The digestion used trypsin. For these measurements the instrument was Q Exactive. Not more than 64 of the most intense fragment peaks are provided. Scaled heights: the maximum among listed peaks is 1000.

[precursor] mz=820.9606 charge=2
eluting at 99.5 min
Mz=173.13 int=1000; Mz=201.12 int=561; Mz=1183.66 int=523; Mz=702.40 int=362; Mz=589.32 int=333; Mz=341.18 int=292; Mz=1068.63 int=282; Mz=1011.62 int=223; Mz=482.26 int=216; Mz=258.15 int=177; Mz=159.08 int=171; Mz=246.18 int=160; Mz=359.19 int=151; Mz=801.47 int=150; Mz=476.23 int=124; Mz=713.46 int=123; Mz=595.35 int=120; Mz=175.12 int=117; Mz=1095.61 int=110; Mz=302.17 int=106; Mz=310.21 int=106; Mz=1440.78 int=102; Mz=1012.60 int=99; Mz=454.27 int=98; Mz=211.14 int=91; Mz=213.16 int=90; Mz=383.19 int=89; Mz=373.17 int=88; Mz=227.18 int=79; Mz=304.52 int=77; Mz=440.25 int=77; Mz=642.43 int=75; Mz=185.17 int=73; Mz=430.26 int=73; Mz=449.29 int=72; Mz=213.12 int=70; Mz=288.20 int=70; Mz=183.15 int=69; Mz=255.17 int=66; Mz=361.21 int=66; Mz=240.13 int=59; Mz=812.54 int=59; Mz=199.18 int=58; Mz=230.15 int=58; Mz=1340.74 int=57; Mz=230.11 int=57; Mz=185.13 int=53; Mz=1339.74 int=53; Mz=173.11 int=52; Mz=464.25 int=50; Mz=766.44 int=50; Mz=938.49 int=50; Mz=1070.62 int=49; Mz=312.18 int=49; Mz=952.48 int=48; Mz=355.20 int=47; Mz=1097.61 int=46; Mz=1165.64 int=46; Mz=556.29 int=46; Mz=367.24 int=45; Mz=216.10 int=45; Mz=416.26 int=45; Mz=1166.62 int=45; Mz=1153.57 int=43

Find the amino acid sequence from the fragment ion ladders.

The neutral mass of the precursor (m/z 820.9606, 2+) is 1639.907 Da.

y ladder from the C-terminus, baseline water + proton = 19.018:
y2 246.18: +227.16 = possibly K + V (order not shown)
y3 361.21: +115.03 = D
y4 476.23: +115.02 = D
y5 589.32: +113.09 = L/I
y6 702.40: +113.08 = L/I
y7 801.47: +99.07 = V
y9 1011.62: +210.15 = possibly L/I + P (order not shown)
y10 1068.63: +57.01 = G
y11 1183.66: +115.03 = a mass that would fit D
y13 1339.74: +156.08 = possibly G + V (order not shown)
y14 1440.78: +101.04 = T
Gap between the last y ion and the whole peptide (MH+): 200.13 = possibly L/I + S, or T + V (order not shown)

Series: b; read from: N-terminus; start: a proton (1.007):
b2 201.12: +200.11 = possibly L/I + S, or T + V (order not shown)
b3 302.17: +101.05 = T
b4 359.19: +57.02 = G

From b 359.19, y 1183.66 and the neutral mass: 99.07 = V

So far the sequence reads (200.11 Da)TGV(115.03 Da)G(210.15 Da)VLLDD(227.16 Da), with masses in place of the unread parts. I and L are not distinguished.

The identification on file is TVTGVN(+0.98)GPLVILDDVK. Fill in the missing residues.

TV accounts for the 200.11 gap (calc. 200.116).
N(+0.98) accounts for the 115.03 gap (calc. 115.027).
PL accounts for the 210.15 gap (calc. 210.137).
VK accounts for the 227.16 gap (calc. 227.163).
Calculated mass 1639.903 Da; observed 1639.907 Da.

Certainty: 0.99
Marked peaks: 159.08 -> internal-TG | 173.13 -> a2 | 183.15 -> internal-PL-CO | 185.17 -> internal-LV-CO | 199.18 -> internal-IL-CO | 201.12 -> b2 | 211.14 -> internal-PL | 213.16 -> internal-LV | 227.18 -> internal-IL | 240.13 -> internal-VTG-H2O | 246.18 -> y2 | 258.15 -> internal-VTG | 302.17 -> b3 | 310.21 -> internal-PLV | 341.18 -> b4-H2O | 359.19 -> b4 | 361.21 -> y3 | 367.24 -> internal-GPLV | 373.17 -> internal-TGVN(+0.98) | 383.19 -> internal-N(+0.98)GPL | 440.25 -> b5-H2O | 476.23 -> y4 | 589.32 -> y5 | 702.40 -> y6 | 801.47 -> y7 | 1011.62 -> y9 | 1068.63 -> y10 | 1165.64 -> y11-H2O | 1166.62 -> y11-NH3 | 1183.66 -> y11 | 1339.74 -> y13 | 1340.74 -> y13 iso1 | 1440.78 -> y14